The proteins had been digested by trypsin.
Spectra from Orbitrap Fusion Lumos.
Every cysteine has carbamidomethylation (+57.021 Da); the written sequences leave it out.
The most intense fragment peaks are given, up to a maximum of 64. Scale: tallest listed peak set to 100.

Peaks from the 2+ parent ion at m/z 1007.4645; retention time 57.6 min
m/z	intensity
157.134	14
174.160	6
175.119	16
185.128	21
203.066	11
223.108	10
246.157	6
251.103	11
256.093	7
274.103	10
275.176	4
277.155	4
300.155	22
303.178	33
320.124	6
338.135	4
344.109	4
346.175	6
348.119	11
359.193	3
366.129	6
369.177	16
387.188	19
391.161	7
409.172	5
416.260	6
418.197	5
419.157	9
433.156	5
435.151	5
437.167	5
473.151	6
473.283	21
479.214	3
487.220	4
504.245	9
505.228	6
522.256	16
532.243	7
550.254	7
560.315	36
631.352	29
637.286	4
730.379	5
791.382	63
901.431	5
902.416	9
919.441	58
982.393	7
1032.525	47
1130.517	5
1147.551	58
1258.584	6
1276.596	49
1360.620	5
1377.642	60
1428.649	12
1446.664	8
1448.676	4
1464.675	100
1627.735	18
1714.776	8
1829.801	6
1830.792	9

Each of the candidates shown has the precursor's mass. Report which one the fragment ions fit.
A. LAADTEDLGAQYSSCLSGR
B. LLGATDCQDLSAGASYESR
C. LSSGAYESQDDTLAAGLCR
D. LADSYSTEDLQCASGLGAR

D, i.e. LADSYSTEDLQCASGLGAR. Matched b and y ions stand at 3 for A, 1 for B, 1 for C and 23 for D.

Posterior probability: 99%
Assignments:
- 175.119: y(1)
- 246.157: y(2)
- 303.178: y(3)
- 416.260: y(4)
- 473.283: y(5)
- 560.315: y(6)
- 631.352: y(7)
- 791.382: y(8)
- 919.441: y(9)
- 1032.525: y(10)
- 1147.551: y(11)
- 1276.596: y(12)
- 1377.642: y(13)
- 1464.675: y(14)
- 1627.735: y(15)
- 1714.776: y(16)
- 1829.801: y(17)
- 185.128: b(2)
- 300.155: b(3)
- 387.188: b(4)
- 550.254: b(5)
- 637.286: b(6)
- 982.393: b(9)
- 901.431: y(9)-H2O
- 902.416: y(9)-NH3
- 1130.517: y(11)-NH3
- 1258.584: y(12)-H2O
- 1360.620: y(13)-NH3
- 1446.664: y(14)-H2O
- 369.177: b(4)-H2O
- 532.243: b(5)-H2O
- 157.134: a(2)
- 359.193: a(4)
- 522.256: a(5)
- 203.066: DS internal
- 223.108: SY-CO internal
- 251.103: SY internal
- 256.093: ADS-H2O internal
- 274.103: ADS internal
- 320.124: SYS-H2O internal
- 338.135: SYS internal
- 348.119: DSY-H2O internal
- 366.129: DSY internal
- 433.156: STED internal
- 437.167: ADSY internal
- 1830.792: y(17) isotope